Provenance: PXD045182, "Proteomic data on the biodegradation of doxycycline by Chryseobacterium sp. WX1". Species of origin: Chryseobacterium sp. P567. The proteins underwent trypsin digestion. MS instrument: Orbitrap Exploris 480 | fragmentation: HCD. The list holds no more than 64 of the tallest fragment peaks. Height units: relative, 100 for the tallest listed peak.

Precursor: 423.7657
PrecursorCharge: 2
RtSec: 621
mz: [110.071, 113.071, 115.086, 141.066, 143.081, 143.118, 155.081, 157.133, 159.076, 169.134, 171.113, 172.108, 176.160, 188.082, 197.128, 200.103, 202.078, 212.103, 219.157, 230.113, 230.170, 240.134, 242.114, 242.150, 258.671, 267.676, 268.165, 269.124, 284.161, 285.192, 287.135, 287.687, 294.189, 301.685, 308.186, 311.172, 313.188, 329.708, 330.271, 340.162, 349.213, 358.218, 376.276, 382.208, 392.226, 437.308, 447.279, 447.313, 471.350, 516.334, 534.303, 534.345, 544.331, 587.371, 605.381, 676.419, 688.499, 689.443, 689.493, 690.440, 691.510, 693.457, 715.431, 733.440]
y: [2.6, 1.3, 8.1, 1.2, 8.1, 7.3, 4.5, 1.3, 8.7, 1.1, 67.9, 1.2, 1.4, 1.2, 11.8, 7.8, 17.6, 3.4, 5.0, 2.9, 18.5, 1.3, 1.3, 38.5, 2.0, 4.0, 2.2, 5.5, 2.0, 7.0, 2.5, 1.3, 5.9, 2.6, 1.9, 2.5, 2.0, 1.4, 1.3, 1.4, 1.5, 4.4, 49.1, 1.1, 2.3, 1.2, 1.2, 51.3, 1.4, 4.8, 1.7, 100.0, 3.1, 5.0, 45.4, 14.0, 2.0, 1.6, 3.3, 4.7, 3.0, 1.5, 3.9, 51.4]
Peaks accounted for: 115.086 int AA-28, 141.066 int AS-18, 143.081 int AA, 143.118 a2, 159.076 int AS, 171.113 b2, 200.103 int GAA, 212.103 int AAS-18, 230.113 int AAS, 230.170 cleaved tag, 242.150 b3, 285.192 a4, 287.135 int GAAS, 294.189 y4-18(2+), 313.188 b4, 329.708 y5-18(2+), 358.218 y6-18(2+), 376.276 y1, 382.208 b5-18, 447.313 y2, 516.334 y3-18, 534.345 y3, 587.371 y4-18, 605.381 y4, 676.419 y5, 715.431 y6-18, 733.440 y6
Sequences that fit:
#1 IGAASAK[TMT6plex] 90%
#2 LGAASAK[TMT6plex] 10%
I/L variants: identical fragment masses.
Modifications: a TMT 6/10/11-plex tag on K7
Molecular formula: C34[13C]4H68N9[15N]O11
Precursor mass error: -0.6 ppm
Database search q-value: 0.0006
Neutral mass: 845.517 Da